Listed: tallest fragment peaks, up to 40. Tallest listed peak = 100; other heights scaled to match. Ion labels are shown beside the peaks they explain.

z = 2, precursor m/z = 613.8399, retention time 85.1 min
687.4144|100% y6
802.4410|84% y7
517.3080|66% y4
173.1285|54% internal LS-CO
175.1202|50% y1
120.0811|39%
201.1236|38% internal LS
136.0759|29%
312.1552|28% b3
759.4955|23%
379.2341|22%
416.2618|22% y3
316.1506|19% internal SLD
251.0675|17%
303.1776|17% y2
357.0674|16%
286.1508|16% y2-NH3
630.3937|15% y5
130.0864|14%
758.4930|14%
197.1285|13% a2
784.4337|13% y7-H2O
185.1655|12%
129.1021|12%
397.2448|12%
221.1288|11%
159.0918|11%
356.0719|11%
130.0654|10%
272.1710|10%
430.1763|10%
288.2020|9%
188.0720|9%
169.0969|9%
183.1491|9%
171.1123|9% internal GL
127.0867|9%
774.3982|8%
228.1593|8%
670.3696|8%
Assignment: (pyro)-QLSLDGLTLQR
Estimated confidence: confident
Formula: C53H91N15O18
Precursor mass error: -1.1 ppm
Share of listed intensity explained: 61%
Bond coverage: 8 of 10
Precursor neutral mass: 1225.665 Da
Residues the ladder does not order: Q1-S3

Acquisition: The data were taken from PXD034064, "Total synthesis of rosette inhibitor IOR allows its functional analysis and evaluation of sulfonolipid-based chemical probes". Proteins were subjected to digestion with trypsin.